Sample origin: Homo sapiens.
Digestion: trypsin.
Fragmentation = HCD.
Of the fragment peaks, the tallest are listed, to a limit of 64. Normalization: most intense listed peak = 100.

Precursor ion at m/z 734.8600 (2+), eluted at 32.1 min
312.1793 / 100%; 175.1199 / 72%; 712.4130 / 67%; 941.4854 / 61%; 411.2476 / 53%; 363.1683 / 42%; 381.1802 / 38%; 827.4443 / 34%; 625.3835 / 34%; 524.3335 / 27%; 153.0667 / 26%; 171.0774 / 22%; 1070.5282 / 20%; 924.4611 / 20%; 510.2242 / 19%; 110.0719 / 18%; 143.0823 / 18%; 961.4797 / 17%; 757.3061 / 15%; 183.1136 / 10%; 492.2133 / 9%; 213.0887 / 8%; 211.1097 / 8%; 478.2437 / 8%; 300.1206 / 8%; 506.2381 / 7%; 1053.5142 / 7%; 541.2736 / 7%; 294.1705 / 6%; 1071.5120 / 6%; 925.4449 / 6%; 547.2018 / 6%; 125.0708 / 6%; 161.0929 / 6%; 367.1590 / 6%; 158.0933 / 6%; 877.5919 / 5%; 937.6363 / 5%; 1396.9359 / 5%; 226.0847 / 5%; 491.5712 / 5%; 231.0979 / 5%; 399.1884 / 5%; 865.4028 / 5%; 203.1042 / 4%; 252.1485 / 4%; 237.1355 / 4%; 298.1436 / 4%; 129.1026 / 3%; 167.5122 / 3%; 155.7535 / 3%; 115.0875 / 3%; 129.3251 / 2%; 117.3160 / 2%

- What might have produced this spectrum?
  [Gln->pyro-Glu]-QVSTENDSTLVHR, probability 99%

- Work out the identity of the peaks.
  110.0719 = H immonium | 158.0933 = y1-NH3+ | 175.1199 = y1+ | 183.1136 = a2+ | 203.1042 = int(TE-CO) | 211.1097 = b2+ | 213.0887 = int(TE-H2O) | 231.0979 = int(TE) | 237.1355 = int(VH) | 294.1705 = y2-H2O+ | 298.1436 = b3+ | 312.1793 = y2+ | 381.1802 = b4-H2O+ | 399.1884 = b4+ | 411.2476 = y3+ | 510.2242 = b5-H2O+ | 524.3335 = y4+ | 625.3835 = y5+ | 712.4130 = y6+ | 757.3061 = b7+ | 827.4443 = y7+ | 924.4611 = y8-NH3+ | 941.4854 = y8+ | 1053.5142 = y9-NH3+ | 1070.5282 = y9+

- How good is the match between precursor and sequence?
  Calculation gives m/z 734.8550, hence an error of +6.8 ppm.